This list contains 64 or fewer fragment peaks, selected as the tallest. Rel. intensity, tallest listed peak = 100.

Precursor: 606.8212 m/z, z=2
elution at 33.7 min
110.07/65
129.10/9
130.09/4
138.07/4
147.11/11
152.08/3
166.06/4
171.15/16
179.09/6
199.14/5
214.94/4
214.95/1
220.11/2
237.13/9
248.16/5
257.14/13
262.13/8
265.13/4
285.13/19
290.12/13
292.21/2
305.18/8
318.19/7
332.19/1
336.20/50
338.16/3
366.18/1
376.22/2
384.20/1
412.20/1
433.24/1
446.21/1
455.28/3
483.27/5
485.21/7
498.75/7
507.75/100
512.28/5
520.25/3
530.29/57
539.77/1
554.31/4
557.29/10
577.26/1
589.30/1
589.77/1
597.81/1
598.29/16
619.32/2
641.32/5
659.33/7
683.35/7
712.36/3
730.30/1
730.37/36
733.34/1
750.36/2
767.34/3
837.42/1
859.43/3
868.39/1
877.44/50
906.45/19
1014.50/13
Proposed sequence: VVHFAEPGAGTK
Est. probability: 99%
Modified residues: none | Formula: C55H85N15O16 | Calculated monoisotopic mass: 1211.6299 Da | Precursor mass error: -1.7 ppm | Explained intensity: 83% | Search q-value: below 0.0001 | Protein: Unconventional myosin-XVIIIa (Myo18a, Q9JMH9) | Protein positions: 253-264 | Precursor neutral mass: 1211.628 Da | Order not fixed by the main ion series: none
Identified fragments: immonium H 110.07, y1-H2O 129.10, y1-NH3 130.09, y1 147.11, a2 171.15, b2 199.14, int. VH 237.13, y2 248.16, y6-NH3^2+ 257.14, int. HF 285.13, y3 305.18, b3-H2O 318.19, b3 336.20, y4 376.22, int. VHF 384.20, y5 433.24, a4 455.28, b4 483.27, int. HFAE 485.21, y10-H2O^2+ 498.75, y10^2+ 507.75, y6-H2O 512.28, y6 530.29, b5 554.31, y11^2+ 557.29, prec-H2O^2+ 597.81, y7-H2O 641.32, y7 659.33, b6 683.35, y8-H2O 712.36, y8 730.37, b8 837.42, y9-H2O 859.43, y9 877.44, y10 1014.50

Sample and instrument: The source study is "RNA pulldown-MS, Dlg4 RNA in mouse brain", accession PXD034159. The sample comes from Mus musculus. Sample conditions: material: brain lysate; extract: RNA pulldown eluate (biotin elution). Proteolysis: trypsin. Instrument used: Q Exactive HF.